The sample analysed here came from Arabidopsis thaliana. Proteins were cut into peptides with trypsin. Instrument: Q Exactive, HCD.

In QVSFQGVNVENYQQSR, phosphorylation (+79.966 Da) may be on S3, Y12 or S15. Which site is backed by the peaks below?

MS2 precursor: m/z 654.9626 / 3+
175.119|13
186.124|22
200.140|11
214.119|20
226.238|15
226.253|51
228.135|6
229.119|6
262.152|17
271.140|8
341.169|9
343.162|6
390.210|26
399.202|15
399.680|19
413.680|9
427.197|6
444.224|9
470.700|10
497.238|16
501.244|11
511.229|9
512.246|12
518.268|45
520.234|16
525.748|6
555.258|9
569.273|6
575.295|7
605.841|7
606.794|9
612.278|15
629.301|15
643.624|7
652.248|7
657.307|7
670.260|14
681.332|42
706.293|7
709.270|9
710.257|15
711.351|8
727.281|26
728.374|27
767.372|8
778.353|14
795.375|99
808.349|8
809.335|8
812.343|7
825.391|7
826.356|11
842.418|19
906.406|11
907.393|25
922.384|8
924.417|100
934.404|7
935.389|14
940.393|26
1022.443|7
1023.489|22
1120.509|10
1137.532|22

site: S3 | peptide: QVS[Phospho]FQGVNVENYQQSR. Ion evidence (y5+ at 681.332, y6+ at 795.375 and y7+ at 924.417) fits S3, not Y12. Agreement with y4+ at 518.268, y6+ at 795.375 and y7+ at 924.417 is found for S3 but not for S15.

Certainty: 0.99
What each peak is: 175.119 (y1+), 186.124 (internal-VN-CO), 200.140 (a2+), 214.119 (internal-VN), 228.135 (b2+), 229.119 (internal-VE), 262.152 (y2+), 271.140 (internal-GVN), 341.169 (y5++), 343.162 (internal-NVE), 390.210 (y3+), 399.202 (internal-QGVN), 444.224 (b4-H3PO4+), 501.244 (y4-NH3+), 512.246 (y8++), 518.268 (y4+), 569.273 (y9++), 612.278 (y15+++), 629.301 (b6-H3PO4+), 652.248 (b5-H2O+), 670.260 (b5+), 681.332 (y5+), 709.270 (b6-H2O+), 710.257 (b6-NH3+), 727.281 (b6+), 728.374 (b7-H3PO4+), 778.353 (y6-NH3+), 795.375 (y6+), 826.356 (b7+), 842.418 (b8-H3PO4+), 906.406 (y7-H2O+), 907.393 (y7-NH3+), 922.384 (b8-H2O+), 924.417 (y7+), 940.393 (b8+), 1022.443 (b9-NH3+), 1023.489 (y8+), 1120.509 (y9-NH3+), 1137.532 (y9+)